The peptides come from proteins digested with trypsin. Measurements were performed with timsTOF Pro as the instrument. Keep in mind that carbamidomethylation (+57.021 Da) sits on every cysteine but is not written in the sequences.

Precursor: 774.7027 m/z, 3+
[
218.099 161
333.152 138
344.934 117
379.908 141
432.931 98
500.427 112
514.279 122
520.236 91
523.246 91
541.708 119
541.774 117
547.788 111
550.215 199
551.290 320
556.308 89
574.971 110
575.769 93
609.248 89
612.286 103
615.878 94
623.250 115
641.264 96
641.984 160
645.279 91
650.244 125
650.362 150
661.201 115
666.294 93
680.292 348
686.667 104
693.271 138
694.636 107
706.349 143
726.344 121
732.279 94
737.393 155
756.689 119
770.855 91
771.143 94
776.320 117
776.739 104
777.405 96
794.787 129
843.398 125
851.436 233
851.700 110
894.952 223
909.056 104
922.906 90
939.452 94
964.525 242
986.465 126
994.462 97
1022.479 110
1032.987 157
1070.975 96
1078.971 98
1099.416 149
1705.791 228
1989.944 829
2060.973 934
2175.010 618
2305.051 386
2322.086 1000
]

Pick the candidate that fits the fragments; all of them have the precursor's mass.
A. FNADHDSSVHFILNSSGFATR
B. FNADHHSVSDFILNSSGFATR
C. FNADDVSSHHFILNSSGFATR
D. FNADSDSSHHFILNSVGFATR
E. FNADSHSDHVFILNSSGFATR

D
b and y ions matched: 5 for A, 5 for B, 5 for C, 11 for D and 5 for E.

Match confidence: secure
Fragment assignments: 551.29: y(5); 650.36: y(6); 737.39: y(7); 851.44: y(8); 964.53: y(9); 1989.94: y(18); 2060.97: y(19); 2175.01: y(20); 333.15: b(3); 650.24: b(6); 623.25: b(11)²⁺; 986.47: y(18)-H2O²⁺; 1022.48: y(19)-NH3²⁺; 2322.09: precursor